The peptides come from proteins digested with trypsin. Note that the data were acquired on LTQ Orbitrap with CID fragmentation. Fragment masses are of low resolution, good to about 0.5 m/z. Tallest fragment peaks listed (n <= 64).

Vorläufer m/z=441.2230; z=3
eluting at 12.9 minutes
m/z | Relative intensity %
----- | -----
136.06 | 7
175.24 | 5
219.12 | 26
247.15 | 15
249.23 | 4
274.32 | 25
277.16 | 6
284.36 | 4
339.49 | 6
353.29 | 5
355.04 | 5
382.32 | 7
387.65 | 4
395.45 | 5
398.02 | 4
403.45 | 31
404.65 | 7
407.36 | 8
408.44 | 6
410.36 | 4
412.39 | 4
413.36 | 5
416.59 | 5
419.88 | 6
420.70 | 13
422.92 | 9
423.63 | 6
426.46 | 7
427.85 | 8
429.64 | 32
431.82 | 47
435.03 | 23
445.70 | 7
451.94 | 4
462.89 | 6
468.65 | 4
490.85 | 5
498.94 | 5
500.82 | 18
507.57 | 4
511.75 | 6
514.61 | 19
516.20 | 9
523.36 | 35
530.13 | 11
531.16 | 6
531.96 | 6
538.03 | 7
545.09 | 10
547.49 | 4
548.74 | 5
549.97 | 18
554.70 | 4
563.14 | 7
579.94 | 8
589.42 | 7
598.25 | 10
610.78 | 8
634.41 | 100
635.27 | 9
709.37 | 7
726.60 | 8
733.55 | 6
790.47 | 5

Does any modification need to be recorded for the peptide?
No, there is none to report.

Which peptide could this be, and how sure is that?
YLRDENQEVR
Conf.: confident

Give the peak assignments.
175.24: y1, 249.23: a2, 274.32: y2, 277.16: b2, 403.45: y3, 404.65: y3 M+1, 516.20: b8-NH3++ or b8-H2O++, 523.36: y8++, 530.13: b4-H2O, 579.94: y9++

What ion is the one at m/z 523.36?
Assignment for m/z 523.36: y8++, i.e. the last 8 residues (RDENQEVR), charge 2+.

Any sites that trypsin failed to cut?
The enzyme failed to cut after R3, giving a count of 1.